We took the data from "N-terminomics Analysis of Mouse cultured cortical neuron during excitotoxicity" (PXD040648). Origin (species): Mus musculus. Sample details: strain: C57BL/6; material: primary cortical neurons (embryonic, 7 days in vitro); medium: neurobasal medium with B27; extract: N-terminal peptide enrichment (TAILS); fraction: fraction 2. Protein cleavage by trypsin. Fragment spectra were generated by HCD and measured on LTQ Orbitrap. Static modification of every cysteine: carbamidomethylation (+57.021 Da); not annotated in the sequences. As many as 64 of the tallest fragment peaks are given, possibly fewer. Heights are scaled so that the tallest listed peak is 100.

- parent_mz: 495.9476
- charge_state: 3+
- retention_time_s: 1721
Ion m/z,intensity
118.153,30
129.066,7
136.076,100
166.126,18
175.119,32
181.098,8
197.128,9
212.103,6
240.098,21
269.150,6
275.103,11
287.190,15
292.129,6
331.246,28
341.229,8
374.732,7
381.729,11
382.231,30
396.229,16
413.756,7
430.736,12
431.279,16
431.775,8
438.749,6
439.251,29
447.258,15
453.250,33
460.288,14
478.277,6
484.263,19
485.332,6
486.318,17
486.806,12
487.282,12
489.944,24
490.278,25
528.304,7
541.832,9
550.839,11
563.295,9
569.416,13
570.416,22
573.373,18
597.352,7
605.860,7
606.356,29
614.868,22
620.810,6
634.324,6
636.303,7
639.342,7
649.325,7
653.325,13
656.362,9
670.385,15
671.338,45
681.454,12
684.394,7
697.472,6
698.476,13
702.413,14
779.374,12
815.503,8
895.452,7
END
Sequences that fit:
1) EQQEK[+28.0313]LEIEK[+28.0313]R (highly likely, 90%)
PTMs: dimethylation on K5 and dimethylation on K10
Formula: C64H112N18O22
Calculated mass: 1484.8199 Da
Error: +0.7 ppm
Backbone bonds with an ion: 9 of 10
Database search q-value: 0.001
Protein's organism: Mus musculus
Stretches of unproven order: E1-Q2
Fragment ions: {"671.34": "b5", "175.12": "y1", "606.36": "y9-NH3++", "331.25": "y2", "490.28": "prec-H2O+++ isotope", "489.94": "prec-H2O+++", "614.87": "y9++", "240.10": "b2-H2O", "166.13": "y2++", "573.37": "y4", "486.32": "y7++", "670.39": "y10-NH3++", "287.19": "y4++", "460.29": "y3", "702.41": "y5", "653.33": "b5-H2O", "550.84": "y8++", "656.36": "b10++", "541.83": "y8-H2O++", "815.50": "y6", "528.30": "EK[+28.0313]LE internal", "895.45": "b7-H2O", "605.86": "y9-H2O++"}